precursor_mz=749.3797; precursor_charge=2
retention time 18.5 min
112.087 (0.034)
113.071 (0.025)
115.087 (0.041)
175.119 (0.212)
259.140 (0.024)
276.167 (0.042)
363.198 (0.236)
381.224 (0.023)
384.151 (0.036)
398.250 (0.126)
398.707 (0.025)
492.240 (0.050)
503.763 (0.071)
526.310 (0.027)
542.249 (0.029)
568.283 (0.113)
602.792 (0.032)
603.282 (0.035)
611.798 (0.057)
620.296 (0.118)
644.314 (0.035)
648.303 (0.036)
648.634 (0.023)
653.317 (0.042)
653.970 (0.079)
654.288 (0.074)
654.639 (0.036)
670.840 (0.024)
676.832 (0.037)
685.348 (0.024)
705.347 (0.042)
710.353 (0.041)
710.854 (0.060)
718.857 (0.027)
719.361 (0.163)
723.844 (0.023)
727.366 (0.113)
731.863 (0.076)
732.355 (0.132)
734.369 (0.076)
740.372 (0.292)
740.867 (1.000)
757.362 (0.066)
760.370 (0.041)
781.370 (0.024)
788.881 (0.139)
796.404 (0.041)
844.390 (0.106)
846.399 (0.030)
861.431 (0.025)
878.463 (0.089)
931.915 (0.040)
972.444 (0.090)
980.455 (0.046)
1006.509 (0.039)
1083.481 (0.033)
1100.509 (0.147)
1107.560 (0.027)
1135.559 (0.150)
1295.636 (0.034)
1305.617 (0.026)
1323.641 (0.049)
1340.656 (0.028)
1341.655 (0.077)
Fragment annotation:
175.12	y1
276.17	y2
363.20	y3
492.24	y4
620.30	y5
757.36	y6
844.39	y7
972.44	y8
1100.51	y9
685.35	y11^2
398.25	b4
526.31	b5
878.46	b8
1006.51	b9
503.76	b9^2
1135.56	b10
568.28	b10^2
611.80	b11^2
1323.64	b12
259.14	y2-NH3
1083.48	y9-NH3
542.25	y9-NH3^2
676.83	y11-NH3^2
705.35	y12-NH3^2
381.22	b4-NH3
861.43	b8-NH3
602.79	b11-H2O^2
1305.62	b12-H2O
653.32	b12-H2O^2
1107.56	a10
1295.64	a12
740.37	p-H2O^2
740.87	p-NH3^2
112.09	imm R-NH3
Candidate: AGLRQQSHQESTR
Match confidence: high
PTMs: none; From protein: Filaggrin (FLG, P20930); Location: 443-455; Taxon: Homo sapiens; Neutral mass: 1496.745 Da

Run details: Sample from Homo sapiens. Sample details: material: healthy skin; clinical group: healthy volunteer. Cleavage enzyme: trypsin. Spectra were recorded on Q Exactive using HCD fragmentation.